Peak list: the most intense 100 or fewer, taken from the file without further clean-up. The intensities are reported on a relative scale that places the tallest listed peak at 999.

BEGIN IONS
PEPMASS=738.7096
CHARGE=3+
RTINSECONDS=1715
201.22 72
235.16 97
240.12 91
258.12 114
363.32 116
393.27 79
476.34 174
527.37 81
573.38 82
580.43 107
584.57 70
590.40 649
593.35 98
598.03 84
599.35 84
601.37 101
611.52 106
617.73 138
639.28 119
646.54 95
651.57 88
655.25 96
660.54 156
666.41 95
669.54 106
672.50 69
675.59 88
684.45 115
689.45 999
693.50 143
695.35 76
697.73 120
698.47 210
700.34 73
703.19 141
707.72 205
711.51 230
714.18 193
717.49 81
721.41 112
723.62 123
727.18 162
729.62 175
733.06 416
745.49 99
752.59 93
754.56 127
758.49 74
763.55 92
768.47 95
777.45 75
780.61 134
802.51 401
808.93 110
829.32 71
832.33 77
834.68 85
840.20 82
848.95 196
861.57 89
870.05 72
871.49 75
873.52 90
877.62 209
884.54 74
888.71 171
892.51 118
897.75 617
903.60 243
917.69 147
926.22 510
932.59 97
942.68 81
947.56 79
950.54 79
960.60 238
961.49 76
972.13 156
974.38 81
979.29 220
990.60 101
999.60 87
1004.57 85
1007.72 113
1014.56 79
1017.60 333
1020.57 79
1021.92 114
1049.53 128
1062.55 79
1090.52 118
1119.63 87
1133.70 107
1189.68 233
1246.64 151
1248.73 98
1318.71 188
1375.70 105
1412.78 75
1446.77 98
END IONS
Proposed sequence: E(cam)AYPHLKEGDGGTIVNITSR
How sure: weak, 60%
Lower-ranked matches: (cam)-EAYPHLKEGDGGTIVNITSR [very weak, 25%]
These differ only in where the modification sits.
Fragment annotation (best match):
  240.12 b2-H2O
  258.12 b2
  363.32 y3
  393.27 a3
  476.34 y4
  573.38 y5-NH3
  590.40 y5
  599.35 b10^2
  655.25 b5
  672.50 y6-NH3
  689.45 y6
  733.06 prec-H2O^3
  754.56 b14-H2O^2
  763.55 b14^2
  768.47 b6
  780.61 y15^2
  802.51 y7
  848.95 y16^2
  870.05 b16^2
  897.75 y17^2
  903.60 y8
  917.69 b17-H2O^2
  926.22 b17^2
  960.60 y9
  961.49 y9 M+1
  979.29 y18^2
  1014.56 y19^2
  1017.60 y10
  1020.57 b19^2
  1189.68 y12
  1318.71 y13
  1412.78 b13
  1446.77 y14

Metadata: The peptides come from proteins digested with trypsin. Instrument | Orbitrap Fusion Lumos. Fragment m/z values are accurate only to about 0.5.